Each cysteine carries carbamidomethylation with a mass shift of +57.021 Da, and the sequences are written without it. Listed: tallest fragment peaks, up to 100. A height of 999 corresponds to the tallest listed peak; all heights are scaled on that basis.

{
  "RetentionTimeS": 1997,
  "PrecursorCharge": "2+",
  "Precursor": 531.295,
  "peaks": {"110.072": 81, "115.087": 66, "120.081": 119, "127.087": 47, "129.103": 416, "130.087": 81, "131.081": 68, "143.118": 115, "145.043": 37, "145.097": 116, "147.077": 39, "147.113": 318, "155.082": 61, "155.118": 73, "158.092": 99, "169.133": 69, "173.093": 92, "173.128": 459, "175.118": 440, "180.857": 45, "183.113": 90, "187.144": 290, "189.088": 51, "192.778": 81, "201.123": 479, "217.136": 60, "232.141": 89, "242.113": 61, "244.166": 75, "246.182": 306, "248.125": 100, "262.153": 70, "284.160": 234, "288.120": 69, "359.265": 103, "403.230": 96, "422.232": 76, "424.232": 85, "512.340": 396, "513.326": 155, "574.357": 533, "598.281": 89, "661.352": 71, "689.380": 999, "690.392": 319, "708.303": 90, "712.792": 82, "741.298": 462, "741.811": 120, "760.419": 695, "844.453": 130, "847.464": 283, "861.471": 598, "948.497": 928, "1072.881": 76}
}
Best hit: ISTADGSALVK
Conf.: 99%
Bonds covered: 8 of 10
Protein match: Exosome complex component RRP43 (EXOSC8, Q96B26)
Location: 42-52
Measured neutral mass: 1060.575 Da
Order taken from the database: G6-A8
Peak assignments: 689.380 y7; 948.497 y10; 760.419 y8; 861.471 y9; 574.357 y6; 201.123 b2; 173.128 a2; 129.103 y1-18; 147.113 y1; 246.182 y2; 284.160 b3-18; 844.453 y9-17; 145.097 internal TA-28; 359.265 y3; 173.093 internal TA; 183.113 b2-18; 130.087 y1-17; 422.232 y9-18^2; 288.120 internal TAD; 155.082 internal TA-18; 189.088 internal ST

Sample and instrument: Sample: Homo sapiens. Fragmentation method: HCD.